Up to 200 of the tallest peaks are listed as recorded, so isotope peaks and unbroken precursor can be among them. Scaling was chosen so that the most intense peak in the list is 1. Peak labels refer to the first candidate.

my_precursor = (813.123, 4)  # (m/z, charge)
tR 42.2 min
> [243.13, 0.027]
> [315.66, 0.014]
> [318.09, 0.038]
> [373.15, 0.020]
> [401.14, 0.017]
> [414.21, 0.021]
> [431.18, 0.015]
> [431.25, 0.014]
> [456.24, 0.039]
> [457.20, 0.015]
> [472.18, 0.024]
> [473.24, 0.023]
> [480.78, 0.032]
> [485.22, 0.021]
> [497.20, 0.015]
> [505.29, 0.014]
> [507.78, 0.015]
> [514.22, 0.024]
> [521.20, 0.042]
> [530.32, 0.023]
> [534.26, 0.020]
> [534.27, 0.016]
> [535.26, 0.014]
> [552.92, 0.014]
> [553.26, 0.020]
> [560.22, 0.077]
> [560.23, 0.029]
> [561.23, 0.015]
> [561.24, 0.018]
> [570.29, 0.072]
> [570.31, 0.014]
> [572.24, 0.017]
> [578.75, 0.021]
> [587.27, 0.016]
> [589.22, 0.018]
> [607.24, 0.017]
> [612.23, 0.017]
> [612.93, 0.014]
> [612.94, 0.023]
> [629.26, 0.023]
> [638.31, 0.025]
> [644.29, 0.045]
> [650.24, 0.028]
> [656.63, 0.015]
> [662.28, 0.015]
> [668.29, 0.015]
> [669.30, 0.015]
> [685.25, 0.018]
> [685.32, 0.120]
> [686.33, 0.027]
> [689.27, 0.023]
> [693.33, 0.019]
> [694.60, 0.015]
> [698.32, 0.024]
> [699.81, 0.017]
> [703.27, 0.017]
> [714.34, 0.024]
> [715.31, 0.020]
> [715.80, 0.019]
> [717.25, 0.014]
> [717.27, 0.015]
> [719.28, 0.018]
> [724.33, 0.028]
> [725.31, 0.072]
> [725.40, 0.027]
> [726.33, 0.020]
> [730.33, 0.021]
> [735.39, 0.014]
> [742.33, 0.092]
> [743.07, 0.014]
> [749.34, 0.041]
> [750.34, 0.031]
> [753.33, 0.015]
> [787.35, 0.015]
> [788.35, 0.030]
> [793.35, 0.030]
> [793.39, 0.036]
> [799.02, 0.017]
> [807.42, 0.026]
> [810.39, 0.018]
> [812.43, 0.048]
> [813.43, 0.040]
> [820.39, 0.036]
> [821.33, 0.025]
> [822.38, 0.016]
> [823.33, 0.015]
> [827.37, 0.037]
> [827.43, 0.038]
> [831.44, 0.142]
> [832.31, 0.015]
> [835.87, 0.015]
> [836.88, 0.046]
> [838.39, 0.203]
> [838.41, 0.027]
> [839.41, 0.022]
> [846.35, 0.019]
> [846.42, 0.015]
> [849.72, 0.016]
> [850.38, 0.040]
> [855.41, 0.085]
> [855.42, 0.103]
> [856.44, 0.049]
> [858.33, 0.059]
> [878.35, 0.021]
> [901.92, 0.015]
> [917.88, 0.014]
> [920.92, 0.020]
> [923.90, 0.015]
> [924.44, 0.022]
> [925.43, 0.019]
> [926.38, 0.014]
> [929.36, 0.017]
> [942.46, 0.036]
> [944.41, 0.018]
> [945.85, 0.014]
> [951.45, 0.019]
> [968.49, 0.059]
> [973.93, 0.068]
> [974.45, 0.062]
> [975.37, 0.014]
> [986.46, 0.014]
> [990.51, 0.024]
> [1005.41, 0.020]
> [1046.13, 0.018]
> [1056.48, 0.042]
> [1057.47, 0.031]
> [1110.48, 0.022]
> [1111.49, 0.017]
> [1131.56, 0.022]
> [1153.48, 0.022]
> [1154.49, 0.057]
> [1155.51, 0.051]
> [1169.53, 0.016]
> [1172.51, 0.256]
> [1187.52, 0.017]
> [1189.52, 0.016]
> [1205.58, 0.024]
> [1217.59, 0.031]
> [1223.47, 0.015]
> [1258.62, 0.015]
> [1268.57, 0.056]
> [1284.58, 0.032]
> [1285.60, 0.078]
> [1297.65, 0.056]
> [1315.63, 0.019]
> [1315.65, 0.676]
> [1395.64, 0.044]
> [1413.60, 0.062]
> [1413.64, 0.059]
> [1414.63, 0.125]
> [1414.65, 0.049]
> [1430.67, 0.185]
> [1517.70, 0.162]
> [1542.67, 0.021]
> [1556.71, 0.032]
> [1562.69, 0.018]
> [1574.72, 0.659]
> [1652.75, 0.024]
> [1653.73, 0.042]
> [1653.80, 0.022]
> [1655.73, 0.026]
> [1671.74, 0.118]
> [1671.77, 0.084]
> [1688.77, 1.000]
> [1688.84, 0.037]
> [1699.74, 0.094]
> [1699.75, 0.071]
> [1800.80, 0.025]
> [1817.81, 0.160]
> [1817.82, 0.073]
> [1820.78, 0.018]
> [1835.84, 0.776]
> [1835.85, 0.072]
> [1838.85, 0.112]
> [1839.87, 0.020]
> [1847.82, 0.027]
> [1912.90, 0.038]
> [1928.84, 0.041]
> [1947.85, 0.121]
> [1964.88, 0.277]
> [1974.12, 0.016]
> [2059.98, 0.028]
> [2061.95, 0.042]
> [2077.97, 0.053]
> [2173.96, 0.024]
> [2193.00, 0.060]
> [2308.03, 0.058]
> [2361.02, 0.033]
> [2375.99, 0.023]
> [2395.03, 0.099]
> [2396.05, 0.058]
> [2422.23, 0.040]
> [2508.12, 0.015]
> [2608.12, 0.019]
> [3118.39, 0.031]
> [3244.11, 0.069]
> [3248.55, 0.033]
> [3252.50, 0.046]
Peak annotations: y15 1688.77; y16 1835.84; y11 1315.65; y14 1574.72; y17 1964.88; b11 1172.51; b8-NH3 838.39; y12 1430.67; y13 1517.70; y7 831.44; b13 1414.63; y17-NH3 1947.85; b6 685.32; y15-NH3 1671.74; b8 855.42; y21 2395.03; b7 742.33; b12 1285.60; y16-H2O 1817.82; b7-NH3 725.31; b5 570.29; y17-H2O 2+ 973.93; y17-NH3 2+ 974.45; y19 2193.00; y8 968.49; y12-NH3 1413.64; y20 2308.03; y21 13C 2396.05; b12-NH3 1268.57; y11-H2O 1297.65; y18 2077.97; y12-NH3 13C 1414.65; b4 456.24; a8 827.43; int(SDD) 318.09; b9 942.46; y14-H2O 1556.71; y28-H2O 3118.39; y18-H2O 2059.98; b7-H2O 724.33; a7 714.34; b9-H2O 924.44; y9 1131.56; b5-NH3 553.26; y18 3+ 693.33; b9-NH3 925.43; y28 3+ 1046.13; int(NNDG) 401.14; y21 3+ 799.02; y21-NH3 2+ 1189.52; y4 534.27; int(PSYHPS) 669.30; y22 2508.12; int(ISDD) 431.18; y15-H2O 2+ 835.87; b6-NH3 668.29; y5-NH3 2+ 315.66
ID: IDLNNDGISDDLEFNGSDPSYHPSISYHK (0.99)
Mods: none
Theoretical neutral mass: 3248.4534 Da
Cleavages seen: 20 of 28
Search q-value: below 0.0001
From protein: Streptolysin O (D1632_04105, A0A3M7LGB3)
Position in protein: 448-476
Taxon: Chryseobacterium nematophagum
Measured neutral mass: 3248.463 Da
Stretches of unproven order: D2-N4, P19-S20, P23-I25, S26-K29

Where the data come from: This one is from Chryseobacterium nematophagum. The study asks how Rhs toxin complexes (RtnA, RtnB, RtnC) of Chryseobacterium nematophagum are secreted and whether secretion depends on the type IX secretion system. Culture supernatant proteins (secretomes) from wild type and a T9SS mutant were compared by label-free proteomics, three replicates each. Sample details: material: culture supernatant (secreted proteins); genotype: wild type; time: overnight culture; extract: TCA precipitation. The sample was digested using trypsin. Which instrument? timsTOF HT.